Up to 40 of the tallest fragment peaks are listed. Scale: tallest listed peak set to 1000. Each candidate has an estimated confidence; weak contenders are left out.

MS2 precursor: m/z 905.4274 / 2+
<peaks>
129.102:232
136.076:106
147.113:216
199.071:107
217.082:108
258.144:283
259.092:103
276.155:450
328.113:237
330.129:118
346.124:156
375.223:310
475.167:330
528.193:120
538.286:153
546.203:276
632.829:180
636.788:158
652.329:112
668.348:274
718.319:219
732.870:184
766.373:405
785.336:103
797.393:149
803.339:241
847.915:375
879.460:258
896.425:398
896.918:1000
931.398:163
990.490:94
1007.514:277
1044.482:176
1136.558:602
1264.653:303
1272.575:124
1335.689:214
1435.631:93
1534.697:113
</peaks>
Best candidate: DTEEAKEQINNYVEK (prob. 0.99)
Modifications: none; Backbone bonds with an ion: 14 of 14; Measured neutral mass: 1808.840 Da; Residues the ladder does not order: none
Explained peaks: 147.113: y1, 276.155: y2, 375.223: y3, 538.286: y4, 652.329: y5, 766.373: y6, 879.460: y7, 1007.514: y8, 1136.558: y9, 1264.653: y10, 632.829: y10²⁺, 1335.689: y11, 668.348: y11²⁺, 732.870: y12²⁺, 797.393: y13²⁺, 847.915: y14²⁺, 217.082: b2, 346.124: b3, 475.167: b4, 546.203: b5, 803.339: b7, 931.398: b8, 1044.482: b9, 1272.575: b11, 636.788: b11²⁺, 1435.631: b12, 718.319: b12²⁺, 1534.697: b13, 129.102: y1-H2O, 258.144: y2-H2O, 990.490: y8-NH3, 199.071: b2-H2O, 328.113: b3-H2O, 528.193: b5-H2O, 785.336: b7-H2O, 896.425: p-H2O²⁺, 896.918: p-NH3²⁺, 259.092: int. EE, 330.129: int. EEA, 136.076: Imm-Y

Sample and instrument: Sample details: run type: standard. Ions fragmented via HCD. These are synthetic peptides, not a digest.